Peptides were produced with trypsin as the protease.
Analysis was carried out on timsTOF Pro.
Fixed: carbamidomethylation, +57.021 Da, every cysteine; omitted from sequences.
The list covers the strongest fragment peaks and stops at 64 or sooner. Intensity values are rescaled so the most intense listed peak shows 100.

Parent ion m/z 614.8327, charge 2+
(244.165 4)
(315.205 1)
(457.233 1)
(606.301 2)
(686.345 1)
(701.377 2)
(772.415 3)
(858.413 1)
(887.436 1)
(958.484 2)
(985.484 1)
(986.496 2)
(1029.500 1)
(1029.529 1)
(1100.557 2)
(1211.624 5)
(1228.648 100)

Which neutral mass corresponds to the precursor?
1227.651 Da [(m/z − 1.00728) × 2].

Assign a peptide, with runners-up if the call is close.
KAAADAASVEAPK
Match confidence: strong

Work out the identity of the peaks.
m/z 244.165: y2+
m/z 315.205: y3+
m/z 457.233: b5+
m/z 686.345: b8+
m/z 701.377: y7+
m/z 772.415: y8+
m/z 887.436: y9+
m/z 958.484: y10+
m/z 985.484: b11+
m/z 1029.529: y11+
m/z 1100.557: y12+
m/z 1228.648: p+